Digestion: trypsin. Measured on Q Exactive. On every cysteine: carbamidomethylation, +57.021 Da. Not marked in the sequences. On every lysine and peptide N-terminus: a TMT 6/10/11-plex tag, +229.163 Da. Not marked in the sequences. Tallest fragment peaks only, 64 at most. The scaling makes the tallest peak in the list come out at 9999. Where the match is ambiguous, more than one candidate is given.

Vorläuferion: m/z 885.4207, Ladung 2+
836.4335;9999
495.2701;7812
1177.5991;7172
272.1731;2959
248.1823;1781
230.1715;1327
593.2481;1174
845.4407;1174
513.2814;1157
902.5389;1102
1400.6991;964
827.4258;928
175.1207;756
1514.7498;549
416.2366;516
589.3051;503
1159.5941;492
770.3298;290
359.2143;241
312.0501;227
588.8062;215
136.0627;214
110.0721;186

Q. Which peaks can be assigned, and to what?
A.
y_1	175.1207
tag ion	230.1715
y_2	272.1731
b_1	359.2143
y_5-H3PO4	495.2701
b_6++	589.3051
y_5	593.2481
y_7-H3PO4	770.3298
parent-H3PO4++	836.4335
b_4	902.5389
b_6-H2O	1159.5941
b_6	1177.5991
b_9-H3PO4	1400.6991

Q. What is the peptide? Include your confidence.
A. EAKDCDPGS[Phospho]PR
ID confidence: confident

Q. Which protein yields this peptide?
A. Vigilin (HDLBP, Q00341), residues 936 to 946.

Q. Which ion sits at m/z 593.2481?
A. At m/z 593.2481 the ion is y_5, which denotes the last 5 residues (PGSPR), charge 1+.

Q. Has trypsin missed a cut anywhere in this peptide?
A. No cut occurred after K3, so the count is 1.